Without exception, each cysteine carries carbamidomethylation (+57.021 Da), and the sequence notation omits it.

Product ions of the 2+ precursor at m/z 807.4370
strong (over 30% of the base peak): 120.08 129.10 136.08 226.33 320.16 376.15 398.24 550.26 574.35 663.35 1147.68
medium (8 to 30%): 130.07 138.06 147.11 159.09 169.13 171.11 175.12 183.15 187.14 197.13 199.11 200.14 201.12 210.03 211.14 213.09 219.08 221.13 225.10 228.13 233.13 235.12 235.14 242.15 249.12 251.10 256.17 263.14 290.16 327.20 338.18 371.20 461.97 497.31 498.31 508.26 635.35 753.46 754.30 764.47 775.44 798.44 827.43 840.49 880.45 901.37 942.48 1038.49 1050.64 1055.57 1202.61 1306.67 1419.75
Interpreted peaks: 175.12 -> y1 +R, 753.46 -> y7, 840.49 -> y8 +S, 1050.64 -> y10 +PL, 1147.68 -> y11 +P, 574.35 -> y11 2+, 249.12 -> b2 +TF, 320.16 -> b3 +A, 221.13 -> a2, 775.44 -> precursor-CH4SO 2+, 798.44 -> precursor-H2O 2+, 120.08 -> imm. F
ID: TFAM[Oxidation]PPLSPSLIAPR, probability 0.99
Modifications: oxidation on M4
Chemical formula: C74H120N18O20S
Bond coverage: 7 of 14
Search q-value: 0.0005
Source protein: Intercellular adhesion molecule 5 (Icam5, D4A435)
Residues: 223-237
Taxon: Rattus norvegicus

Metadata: Sample origin: Rattus norvegicus. The sample: strain: Brown Norway; material: visual cortex; treatment: orchiectomy. Cleaved with trypsin. Data were collected on Orbitrap Exploris 480.